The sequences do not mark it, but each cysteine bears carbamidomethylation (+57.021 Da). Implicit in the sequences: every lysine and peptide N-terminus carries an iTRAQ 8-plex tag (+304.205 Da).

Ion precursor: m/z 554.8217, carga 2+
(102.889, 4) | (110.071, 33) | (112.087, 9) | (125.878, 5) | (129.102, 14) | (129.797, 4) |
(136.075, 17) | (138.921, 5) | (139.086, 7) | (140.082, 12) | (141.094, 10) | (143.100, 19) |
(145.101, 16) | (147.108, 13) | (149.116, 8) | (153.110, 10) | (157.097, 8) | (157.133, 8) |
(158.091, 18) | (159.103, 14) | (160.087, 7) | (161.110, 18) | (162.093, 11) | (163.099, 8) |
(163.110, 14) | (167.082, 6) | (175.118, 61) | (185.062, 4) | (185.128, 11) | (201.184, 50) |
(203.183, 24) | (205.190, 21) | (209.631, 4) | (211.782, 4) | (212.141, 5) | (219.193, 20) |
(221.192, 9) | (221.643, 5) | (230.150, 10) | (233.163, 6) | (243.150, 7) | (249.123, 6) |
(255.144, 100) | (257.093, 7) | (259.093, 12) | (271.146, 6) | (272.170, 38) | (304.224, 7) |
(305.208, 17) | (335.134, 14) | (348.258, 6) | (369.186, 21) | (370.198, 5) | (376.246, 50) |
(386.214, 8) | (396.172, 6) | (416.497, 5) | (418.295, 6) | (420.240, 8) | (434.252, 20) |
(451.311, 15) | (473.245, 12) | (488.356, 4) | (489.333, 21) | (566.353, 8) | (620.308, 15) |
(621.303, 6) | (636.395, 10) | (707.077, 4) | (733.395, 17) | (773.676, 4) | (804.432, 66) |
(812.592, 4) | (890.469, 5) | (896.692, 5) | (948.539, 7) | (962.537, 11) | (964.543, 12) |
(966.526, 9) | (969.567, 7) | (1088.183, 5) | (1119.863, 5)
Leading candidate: ALFSNPR (confidence 99%)
Chemical formula: C43[13C]7H81N14[15N]O13 | Error: -5.0 ppm | Precursor neutral mass: 1107.629 Da | Order not fixed by the main ion series: none
Fragment annotation: 255.144 is y(2)-NH3, 175.118 is y(1), 376.246 is b(1), 272.170 is y(2), 369.186 is y(3)-NH3, 489.333 is b(2), 158.091 is y(1)-NH3, 733.395 is y(6), 305.208 is cleaved tag, 620.308 is y(5), 473.245 is y(4), 636.395 is b(3), 112.087 is immonium R-NH3, 386.214 is y(3), 621.303 is y(5) 13C, 348.258 is a(1)

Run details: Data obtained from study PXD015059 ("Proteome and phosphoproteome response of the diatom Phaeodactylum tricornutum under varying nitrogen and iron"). Organism(s): Phaeodactylum tricornutum. For these measurements the instrument was LTQ Orbitrap Velos.